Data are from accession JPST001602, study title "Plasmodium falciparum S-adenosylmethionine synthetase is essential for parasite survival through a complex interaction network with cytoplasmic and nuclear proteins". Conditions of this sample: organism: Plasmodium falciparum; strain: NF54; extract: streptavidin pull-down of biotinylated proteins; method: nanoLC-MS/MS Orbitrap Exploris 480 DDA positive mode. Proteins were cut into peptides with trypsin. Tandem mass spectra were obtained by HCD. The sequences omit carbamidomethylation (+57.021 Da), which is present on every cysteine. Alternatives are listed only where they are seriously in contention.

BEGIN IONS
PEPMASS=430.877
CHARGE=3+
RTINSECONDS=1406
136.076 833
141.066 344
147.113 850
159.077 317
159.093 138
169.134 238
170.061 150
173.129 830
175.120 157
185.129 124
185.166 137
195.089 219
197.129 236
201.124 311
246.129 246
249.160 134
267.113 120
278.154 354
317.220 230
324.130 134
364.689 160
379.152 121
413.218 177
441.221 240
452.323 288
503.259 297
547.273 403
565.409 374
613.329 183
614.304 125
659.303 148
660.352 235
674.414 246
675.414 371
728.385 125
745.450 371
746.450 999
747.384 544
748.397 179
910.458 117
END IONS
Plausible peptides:
1) GEGHELNLYMK (90%)
Elemental formula: C56H87N15O18S
Neutral mass: 1289.609 Da
Stretches of unproven order: G1-H4, E5-L8
Labelled peaks:
147.11 → y1+
278.15 → y2+
441.22 → y3+
910.46 → y7+
159.08 → a2+
324.13 → internal-EGH
136.08 → imm Y